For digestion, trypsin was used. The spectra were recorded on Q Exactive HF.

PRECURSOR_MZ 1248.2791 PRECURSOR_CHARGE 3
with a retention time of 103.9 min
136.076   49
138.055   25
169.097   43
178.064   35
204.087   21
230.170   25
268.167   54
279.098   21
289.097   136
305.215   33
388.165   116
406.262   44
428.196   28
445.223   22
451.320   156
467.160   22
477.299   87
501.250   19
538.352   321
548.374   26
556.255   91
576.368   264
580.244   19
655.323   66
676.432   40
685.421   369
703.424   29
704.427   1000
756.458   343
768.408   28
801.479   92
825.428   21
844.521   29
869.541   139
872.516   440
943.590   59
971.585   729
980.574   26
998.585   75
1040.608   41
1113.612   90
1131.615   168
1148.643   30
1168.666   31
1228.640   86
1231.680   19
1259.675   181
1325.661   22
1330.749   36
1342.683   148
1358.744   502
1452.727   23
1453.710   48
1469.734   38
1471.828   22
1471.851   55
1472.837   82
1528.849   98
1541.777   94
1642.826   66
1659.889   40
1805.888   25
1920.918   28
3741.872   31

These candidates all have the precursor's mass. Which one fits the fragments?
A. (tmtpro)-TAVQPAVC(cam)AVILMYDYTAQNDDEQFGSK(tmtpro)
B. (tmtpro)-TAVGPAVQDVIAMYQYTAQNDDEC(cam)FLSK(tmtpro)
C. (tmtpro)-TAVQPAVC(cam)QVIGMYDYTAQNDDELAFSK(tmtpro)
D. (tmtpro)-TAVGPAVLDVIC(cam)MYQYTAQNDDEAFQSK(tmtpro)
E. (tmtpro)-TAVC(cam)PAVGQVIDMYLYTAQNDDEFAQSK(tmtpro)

Answer: C

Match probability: 90%
Ion assignments:
b4: 704.43
b7: 971.59
b10: 1358.74
b6: 872.52
y3: 685.42
y4: 756.46
y2: 538.35
b3: 576.37
b9: 1259.68
b8: 1131.62
y1: 451.32
y9: 1342.68
y5: 869.54
int. C(cam)Q: 289.10
int. VC(cam)Q: 388.17
b12: 1528.85
y11: 1541.78
b5: 801.48
int. PAVC(cam)Q: 556.26
y7: 1113.61
b2: 477.30
y8: 1228.64
y6: 998.59
y12: 1642.83
int. PAVC(cam)QV: 655.32
a7: 943.59
int. PAV: 268.17
immonium Y: 136.08
y10-NH3: 1453.71
b1: 406.26
int. PA: 169.10
a4: 676.43
b13: 1659.89
a10: 1330.75
tag ion: 305.22
a6: 844.52
int. PAVC(cam): 428.20
y14: 1920.92
a3: 548.37
y6-H2O: 980.57
y13: 1805.89
y10-H2O: 1452.73
int. GMYD: 467.16
y9-NH3: 1325.66
b11: 1471.83
int. YD: 279.10
int. C(cam)QVI: 501.25
a9: 1231.68